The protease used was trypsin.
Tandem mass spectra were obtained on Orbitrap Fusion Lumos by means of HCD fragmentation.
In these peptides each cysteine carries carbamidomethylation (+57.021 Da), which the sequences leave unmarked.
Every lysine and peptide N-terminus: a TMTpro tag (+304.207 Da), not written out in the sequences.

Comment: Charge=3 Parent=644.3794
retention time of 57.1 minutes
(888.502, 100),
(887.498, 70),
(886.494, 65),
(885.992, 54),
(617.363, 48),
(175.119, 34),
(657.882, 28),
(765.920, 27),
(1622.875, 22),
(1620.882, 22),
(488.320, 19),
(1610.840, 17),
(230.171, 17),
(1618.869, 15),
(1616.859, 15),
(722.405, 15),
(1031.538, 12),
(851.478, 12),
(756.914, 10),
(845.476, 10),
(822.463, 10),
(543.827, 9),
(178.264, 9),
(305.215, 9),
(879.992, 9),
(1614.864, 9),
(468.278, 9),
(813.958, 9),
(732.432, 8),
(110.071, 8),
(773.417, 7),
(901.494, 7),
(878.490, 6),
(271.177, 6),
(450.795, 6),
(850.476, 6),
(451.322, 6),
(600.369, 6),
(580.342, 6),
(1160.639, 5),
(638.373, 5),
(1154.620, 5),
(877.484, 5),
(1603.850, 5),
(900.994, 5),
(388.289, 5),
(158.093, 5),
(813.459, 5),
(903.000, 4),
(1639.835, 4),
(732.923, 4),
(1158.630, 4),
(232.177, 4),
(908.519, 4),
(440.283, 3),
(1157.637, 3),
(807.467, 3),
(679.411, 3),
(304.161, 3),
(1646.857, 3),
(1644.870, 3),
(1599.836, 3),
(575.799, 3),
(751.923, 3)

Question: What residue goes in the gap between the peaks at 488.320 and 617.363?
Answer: Subtraction gives 129.043, which matches the residue mass of glutamate (E) (129.043).

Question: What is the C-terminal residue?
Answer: R (arginine).

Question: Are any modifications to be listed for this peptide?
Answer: Nope.

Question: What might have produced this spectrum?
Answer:
1. YKGELDESLLR - 0.90

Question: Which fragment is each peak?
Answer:
| m/z | ion |
|---|---|
| 617.363 | y5 |
| 175.119 | y1 |
| 657.882 | b6 2+ |
| 765.920 | b8 2+ |
| 488.320 | y4 |
| 722.405 | b7 2+ |
| 1031.538 | y9 |
| 756.914 | b8-H2O 2+ |
| 845.476 | y7 |
| 822.463 | b9 2+ |
| 543.827 | b4 2+ |
| 305.215 | whole tag |
| 468.278 | b1 |
| 813.958 | b9-H2O 2+ isotope |
| 732.432 | y10 2+ |
| 271.177 | y2-NH3 |
| 450.795 | b2 2+ |
| 600.369 | b5 2+ |
| 638.373 | precursor-H2O 3+ |
| 158.093 | y1-NH3 |
| 813.459 | b9-H2O 2+ |
| 440.283 | a1 |

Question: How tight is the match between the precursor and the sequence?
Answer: Since the calculated m/z is 644.3746, the error works out to +7.4 ppm.

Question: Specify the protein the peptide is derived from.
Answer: Myomesin-1 (Myom1, Q62234), residues 353 to 363.

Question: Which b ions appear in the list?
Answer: b1, b2, b4, b5, b6, b7, b8 and b9.

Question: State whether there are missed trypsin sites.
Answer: 1 altogether: after K2.